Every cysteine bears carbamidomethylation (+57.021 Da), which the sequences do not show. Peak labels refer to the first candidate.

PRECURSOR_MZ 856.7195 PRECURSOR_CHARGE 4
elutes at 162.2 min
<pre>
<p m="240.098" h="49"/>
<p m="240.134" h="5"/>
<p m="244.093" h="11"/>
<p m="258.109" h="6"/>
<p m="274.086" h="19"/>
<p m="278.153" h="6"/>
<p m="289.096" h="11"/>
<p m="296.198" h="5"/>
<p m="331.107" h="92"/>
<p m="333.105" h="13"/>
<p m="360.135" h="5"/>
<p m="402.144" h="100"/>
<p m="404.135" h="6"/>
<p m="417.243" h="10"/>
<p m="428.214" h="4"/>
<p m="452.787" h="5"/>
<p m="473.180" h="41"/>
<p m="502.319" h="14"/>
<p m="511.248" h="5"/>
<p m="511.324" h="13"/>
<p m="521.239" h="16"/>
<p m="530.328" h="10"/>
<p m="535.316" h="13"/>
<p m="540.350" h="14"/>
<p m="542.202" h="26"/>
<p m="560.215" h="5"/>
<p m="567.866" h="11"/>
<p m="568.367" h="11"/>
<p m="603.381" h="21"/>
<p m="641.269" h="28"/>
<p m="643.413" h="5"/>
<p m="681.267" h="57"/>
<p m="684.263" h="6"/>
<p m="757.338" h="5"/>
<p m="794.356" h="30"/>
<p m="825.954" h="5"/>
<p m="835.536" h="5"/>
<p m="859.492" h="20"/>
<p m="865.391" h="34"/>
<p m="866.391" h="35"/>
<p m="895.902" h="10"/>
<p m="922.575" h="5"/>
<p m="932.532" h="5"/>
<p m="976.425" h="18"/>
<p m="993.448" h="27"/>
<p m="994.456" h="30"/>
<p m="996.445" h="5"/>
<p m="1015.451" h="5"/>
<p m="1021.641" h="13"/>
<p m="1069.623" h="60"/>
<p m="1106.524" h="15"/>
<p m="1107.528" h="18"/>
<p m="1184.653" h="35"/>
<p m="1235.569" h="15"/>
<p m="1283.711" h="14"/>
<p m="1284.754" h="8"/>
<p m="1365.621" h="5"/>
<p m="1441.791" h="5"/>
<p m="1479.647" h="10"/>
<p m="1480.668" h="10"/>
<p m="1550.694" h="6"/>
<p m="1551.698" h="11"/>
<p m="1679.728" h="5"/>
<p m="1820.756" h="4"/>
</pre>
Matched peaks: 417.243 [y3], 530.328 [y4], 643.413 [y5], 859.492 [y7], 1069.623 [y9], 535.316 [y9(2+)], 1184.653 [y10], 1283.711 [y11], 1441.791 [y13], 540.350 [b5], 835.536 [b8], 922.575 [b9], 1021.641 [b10], 511.324 [b10(2+)], 567.866 [b11(2+)], 603.381 [b12(2+)], 452.787 [b9-H2O(2+)], 502.319 [b10-H2O(2+)], 296.198 [int(PVV)], 568.367 [b11(2+) isotope]
Possible peptides:
#1 LANKIPVVSVIAIM[+15.9949]GTTEESAVDPLTDILELR (fairly high, 90%)
PTMs: oxidation on M14 | Elemental formula: C151H259N37O50S | Monoisotopic mass: 3422.8582 Da | Mass error: -2.7 ppm | Explained intensity: 26% | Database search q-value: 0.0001 | Precursor neutral mass: 3422.849 Da

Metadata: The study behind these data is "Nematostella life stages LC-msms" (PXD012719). The sample under study is from Nematostella vectensis. enzyme=trypsin. Spectra were acquired by HCD fragmentation; the instrument was Q Exactive.